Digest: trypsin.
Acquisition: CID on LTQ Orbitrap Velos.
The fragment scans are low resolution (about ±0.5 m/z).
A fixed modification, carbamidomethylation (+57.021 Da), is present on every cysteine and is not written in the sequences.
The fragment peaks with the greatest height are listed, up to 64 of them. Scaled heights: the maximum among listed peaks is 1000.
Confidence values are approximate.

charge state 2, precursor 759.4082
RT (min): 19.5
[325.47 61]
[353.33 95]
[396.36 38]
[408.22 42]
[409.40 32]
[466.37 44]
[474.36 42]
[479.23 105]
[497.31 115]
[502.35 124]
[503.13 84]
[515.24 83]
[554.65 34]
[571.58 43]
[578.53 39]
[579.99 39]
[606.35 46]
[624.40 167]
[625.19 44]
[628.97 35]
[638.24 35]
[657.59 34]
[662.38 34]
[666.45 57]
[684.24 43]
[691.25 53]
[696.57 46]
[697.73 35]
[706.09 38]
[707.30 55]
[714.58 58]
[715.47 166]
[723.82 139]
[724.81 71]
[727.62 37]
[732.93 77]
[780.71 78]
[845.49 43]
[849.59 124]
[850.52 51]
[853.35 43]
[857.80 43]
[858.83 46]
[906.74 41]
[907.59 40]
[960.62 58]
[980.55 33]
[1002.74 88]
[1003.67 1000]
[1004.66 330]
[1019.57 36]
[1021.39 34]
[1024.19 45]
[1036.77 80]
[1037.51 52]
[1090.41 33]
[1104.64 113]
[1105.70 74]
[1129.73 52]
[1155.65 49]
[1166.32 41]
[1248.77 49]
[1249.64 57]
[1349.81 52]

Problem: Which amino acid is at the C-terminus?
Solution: Residue: arginine (R).

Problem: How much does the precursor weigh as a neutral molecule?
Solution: 1516.802 Da, where the mass equals 2 times (m/z − 1.00728).

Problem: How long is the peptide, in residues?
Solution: Its length is 16 residues.

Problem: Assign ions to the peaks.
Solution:
m/z 353.33: y3
m/z 466.37: y4
m/z 624.40: y6
m/z 849.59: y8
m/z 1003.67: y10
m/z 502.35: y10^2+
m/z 1104.64: y11
m/z 1248.77: y13
m/z 1349.81: y14
m/z 723.82: y15^2+
m/z 515.24: b6
m/z 606.35: y6-18
m/z 396.36: b5-18
m/z 497.31: b6-18
m/z 850.52: y8 isotope
m/z 1004.66: y10 isotope
m/z 1105.70: y11 isotope

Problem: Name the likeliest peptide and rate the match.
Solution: APTGSTPGPQGTLPAR(+10)
Certainty: 99%

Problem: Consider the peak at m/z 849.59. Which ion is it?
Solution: The identity of the m/z 849.59 peak is y8: the last 8 residues (PQGTLPAR), charge 1+.

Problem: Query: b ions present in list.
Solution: b6.